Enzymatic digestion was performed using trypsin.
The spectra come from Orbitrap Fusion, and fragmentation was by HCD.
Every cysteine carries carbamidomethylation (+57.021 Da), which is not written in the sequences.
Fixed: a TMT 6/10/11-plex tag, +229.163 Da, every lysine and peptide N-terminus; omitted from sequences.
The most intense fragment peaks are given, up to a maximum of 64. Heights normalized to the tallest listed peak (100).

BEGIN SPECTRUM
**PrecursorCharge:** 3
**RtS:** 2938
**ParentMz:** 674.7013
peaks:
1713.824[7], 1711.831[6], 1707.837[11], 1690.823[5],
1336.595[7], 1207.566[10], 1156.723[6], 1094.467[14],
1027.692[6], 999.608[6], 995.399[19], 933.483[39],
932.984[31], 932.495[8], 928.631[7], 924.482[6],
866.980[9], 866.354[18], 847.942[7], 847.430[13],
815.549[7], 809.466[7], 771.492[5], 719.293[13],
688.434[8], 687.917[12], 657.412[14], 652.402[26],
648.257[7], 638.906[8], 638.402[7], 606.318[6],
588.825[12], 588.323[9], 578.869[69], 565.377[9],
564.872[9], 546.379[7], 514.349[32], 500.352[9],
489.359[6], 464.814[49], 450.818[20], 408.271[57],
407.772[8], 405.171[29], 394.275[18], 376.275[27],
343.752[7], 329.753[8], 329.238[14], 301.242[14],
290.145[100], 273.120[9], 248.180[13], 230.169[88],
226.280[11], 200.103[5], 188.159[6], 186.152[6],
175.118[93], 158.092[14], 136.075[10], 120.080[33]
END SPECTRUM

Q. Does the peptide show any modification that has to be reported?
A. No, none.

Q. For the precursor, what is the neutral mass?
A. That works out to 2021.082 Da: (m/z − 1.00728) × 3.

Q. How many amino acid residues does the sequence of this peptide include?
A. 13 residues long.

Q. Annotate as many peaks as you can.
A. immonium F at 120.080 | y_1-NH3 at 158.092 | y_1 at 175.118 | int(AQ) at 200.103 | tag ion at 230.169 | y_2-NH3 at 273.120 | y_2 at 290.145 | a_1 at 301.242 | b_1 at 329.238 | b_2++ at 343.752 | y_3 at 405.171 | b_3++ at 408.271 | b_4++ at 464.814 | b_5++ at 514.349 | b_6++ at 578.869 | y_5 at 648.257 | b_7++ at 652.402 | b_8++ at 687.917 | y_6 at 719.293 | b_10++ at 809.466 | b_3 at 815.549 | y_12++ at 847.430 | y_7 at 866.354 | b_11++ at 866.980 | b_12++ at 924.482 | b_4 at 928.631 | y_8 at 995.399 | b_5 at 1027.692 | y_9 at 1094.467 | b_6 at 1156.723 | y_10 at 1207.566 | y_11 at 1336.595

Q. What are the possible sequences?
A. VKELVEFAQDDDR
Reliability: very strong, 99%

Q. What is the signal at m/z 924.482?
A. The ion b_12++ gives the peak at m/z 924.482; it corresponds to the first 12 residues (VKELVEFAQDDD), charge 2+.